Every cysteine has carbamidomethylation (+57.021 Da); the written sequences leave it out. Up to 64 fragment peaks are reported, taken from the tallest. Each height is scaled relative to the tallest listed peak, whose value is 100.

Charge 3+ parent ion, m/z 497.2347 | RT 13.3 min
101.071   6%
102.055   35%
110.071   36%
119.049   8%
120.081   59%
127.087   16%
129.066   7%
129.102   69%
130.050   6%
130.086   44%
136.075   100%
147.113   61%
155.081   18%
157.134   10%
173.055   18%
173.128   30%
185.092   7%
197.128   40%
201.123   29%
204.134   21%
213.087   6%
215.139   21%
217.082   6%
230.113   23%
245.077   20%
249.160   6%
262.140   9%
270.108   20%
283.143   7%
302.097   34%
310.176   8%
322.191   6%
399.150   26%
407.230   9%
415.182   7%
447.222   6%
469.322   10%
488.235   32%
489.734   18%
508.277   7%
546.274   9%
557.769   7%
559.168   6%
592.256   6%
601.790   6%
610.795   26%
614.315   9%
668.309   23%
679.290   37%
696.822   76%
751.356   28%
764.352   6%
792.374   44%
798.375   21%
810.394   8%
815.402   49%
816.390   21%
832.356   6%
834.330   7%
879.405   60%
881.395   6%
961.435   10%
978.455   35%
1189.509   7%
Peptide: PGDEIYPRDENGK
P(correct): 0.99
Mods: none
Calculated monoisotopic mass: 1488.6845 Da
Mass error: -1.5 ppm
Explained intensity: 55%
Bonds covered: 9 of 12
Source protein: Aldo-keto reductase family 1 member D1 (AKR1D1, P51857)
Residues whose order the peaks leave open: P7-D9, E10-N11
Fragment ions: y1 = 147.113, y2 = 204.134, y4 = 447.222, y7 = 815.402, y8 = 978.455, y8²⁺ = 489.734, y9²⁺ = 546.274, y10²⁺ = 610.795, y11²⁺ = 668.309, y12²⁺ = 696.822, b2 = 155.081, b3 = 270.108, b4 = 399.150, y1-H2O = 129.102, y1-NH3 = 130.086, y7-NH3 = 798.375, y8-NH3 = 961.435, y10-H2O²⁺ = 601.790, a2 = 127.087, internal GD = 173.055, internal DE-CO = 217.082, internal DE = 245.077, internal GDE = 302.097, internal GDEI = 415.182, imm(E) = 102.055, imm(Y) = 136.075

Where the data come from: The sample is from Homo sapiens. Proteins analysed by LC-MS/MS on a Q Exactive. Conditions of this sample: method: Q Exactive, LC-MS/MS. The protease used was trypsin. Precursor fragmentation: HCD.